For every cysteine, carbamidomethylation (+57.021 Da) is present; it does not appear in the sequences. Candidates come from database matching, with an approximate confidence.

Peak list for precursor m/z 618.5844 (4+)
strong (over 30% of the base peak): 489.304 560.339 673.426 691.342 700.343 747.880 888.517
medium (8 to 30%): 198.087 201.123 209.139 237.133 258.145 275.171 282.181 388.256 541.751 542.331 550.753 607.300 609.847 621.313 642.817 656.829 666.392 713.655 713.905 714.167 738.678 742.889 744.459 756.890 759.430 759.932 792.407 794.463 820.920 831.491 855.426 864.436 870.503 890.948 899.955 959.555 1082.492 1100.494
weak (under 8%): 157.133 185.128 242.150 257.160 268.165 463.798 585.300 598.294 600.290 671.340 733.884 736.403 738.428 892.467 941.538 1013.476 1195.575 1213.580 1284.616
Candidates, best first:
* ISVPKTEHGYEASIAGSAIATLQK, 99%
Modified residues: none; Molecular formula: C109H179N29O36; Theoretical neutral mass: 2470.3068 Da; Share of listed intensity explained: 70%; Bonds covered: 13 of 23; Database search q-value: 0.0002; Protein: Titin (Ttn, A2ASS6); Protein positions: 822-845
Annotation: y(5) (560.34) | b(13)-H2O^2 (691.34) | y(6) (673.43) | b(13)^2 (700.34) | y(9) (888.52) | y(4) (489.30) | b(14)-H2O^2 (747.88) | y(7) (744.46) | b(17)-H2O^2 (855.43) | b(12)^2 (656.83) | b(3)-H2O (282.18) | b(14)^2 (756.89) | b(15)^2 (792.41) | y(2) (275.17) | b(11)^2 (621.31) | b(18)-H2O^2 (890.95) | y(3) (388.26) | y(8) (831.49) | b(16)^2 (820.92) | y(2)-NH3 (258.15) | b(2) (201.12) | y(10) (959.56) | y(5)-H2O (542.33) | y(9)-H2O (870.50) | b(18)^2 (899.96) | b(17)^2 (864.44) | y(10)-H2O (941.54) | internal IA-CO (157.13) | internal IA (185.13) | y(2)-H2O (257.16) | internal LQ (242.15)

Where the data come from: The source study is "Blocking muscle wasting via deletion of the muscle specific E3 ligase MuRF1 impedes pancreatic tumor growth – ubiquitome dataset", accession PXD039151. In terms of species, the sample is from Mus musculus. Sample conditions: material: tibialis anterior muscle (pooled); extract: diGly (K-ε-GG) ubiquitin remnant peptide enrichment. Digestion enzyme: trypsin. Mass spectrometer Orbitrap Fusion Lumos, fragmentation HCD.